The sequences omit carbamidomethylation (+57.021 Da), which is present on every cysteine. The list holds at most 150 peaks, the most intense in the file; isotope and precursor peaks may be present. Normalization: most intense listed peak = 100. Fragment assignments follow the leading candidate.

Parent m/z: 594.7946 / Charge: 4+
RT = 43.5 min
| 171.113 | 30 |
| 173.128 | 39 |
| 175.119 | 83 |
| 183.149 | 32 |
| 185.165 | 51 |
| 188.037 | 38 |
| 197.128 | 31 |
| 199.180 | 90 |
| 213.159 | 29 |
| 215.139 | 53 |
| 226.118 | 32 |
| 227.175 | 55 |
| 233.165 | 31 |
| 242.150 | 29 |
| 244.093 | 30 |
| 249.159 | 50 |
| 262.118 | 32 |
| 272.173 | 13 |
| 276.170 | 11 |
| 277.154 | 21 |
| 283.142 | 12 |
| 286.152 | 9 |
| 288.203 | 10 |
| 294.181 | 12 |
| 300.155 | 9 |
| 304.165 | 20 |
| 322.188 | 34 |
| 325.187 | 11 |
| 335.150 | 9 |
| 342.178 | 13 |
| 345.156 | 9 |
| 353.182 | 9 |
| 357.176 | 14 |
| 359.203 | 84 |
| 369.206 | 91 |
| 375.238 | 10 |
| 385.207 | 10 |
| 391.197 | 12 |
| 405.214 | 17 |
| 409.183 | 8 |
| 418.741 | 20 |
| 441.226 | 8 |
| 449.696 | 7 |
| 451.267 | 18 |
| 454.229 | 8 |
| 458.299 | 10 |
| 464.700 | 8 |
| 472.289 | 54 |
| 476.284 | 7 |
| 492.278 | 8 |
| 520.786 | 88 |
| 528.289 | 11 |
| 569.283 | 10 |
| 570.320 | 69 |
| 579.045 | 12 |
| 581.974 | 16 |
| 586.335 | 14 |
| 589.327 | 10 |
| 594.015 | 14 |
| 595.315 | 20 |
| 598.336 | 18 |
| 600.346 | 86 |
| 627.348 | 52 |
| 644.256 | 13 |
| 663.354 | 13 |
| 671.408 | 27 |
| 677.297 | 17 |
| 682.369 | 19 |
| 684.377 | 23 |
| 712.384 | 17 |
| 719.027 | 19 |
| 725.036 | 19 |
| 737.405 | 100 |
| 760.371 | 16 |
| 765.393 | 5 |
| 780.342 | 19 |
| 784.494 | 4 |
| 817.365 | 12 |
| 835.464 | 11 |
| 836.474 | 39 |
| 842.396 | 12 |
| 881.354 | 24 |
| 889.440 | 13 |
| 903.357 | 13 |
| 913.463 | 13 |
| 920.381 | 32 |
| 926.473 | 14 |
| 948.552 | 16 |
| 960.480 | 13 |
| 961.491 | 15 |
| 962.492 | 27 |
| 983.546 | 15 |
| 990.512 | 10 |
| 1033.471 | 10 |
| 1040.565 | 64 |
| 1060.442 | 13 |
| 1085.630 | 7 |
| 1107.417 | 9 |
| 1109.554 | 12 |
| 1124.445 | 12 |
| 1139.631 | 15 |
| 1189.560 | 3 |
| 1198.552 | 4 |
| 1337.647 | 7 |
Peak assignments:
175.119,y1
304.165,int. VGF
342.178,y3-NH3
345.156,b4-CH4SO
357.176,int. QDL
359.203,y3
369.206,y6++
385.207,int. DLVG
418.741,y7++
441.226,int. GFVH
472.289,y4
492.278,y8++
520.786,y9++
570.320,y10++
600.346,y5
684.377,y12++
737.405,y6
836.474,y7
881.354,b8
983.546,y8
1040.565,y9
1060.442,b10-CH4SO
1107.417,b10-NH3
1124.445,b10
1139.631,y10
Peptide call: GM[Oxidation]GFRDSNQDLVGFVHQIPSR (almost certain, 99%)
Modifications: oxidation on M2 | Formula: C102H158N32O32S | Theoretical neutral mass: 2375.1441 Da | Cleavages seen: 12 of 20 | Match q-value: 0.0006 | Observed mass: 2375.149 Da | Residues whose order the peaks leave open: G1-N8, P19-S20

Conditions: The proteins underwent trypsin digestion. Run on Q Exactive HF.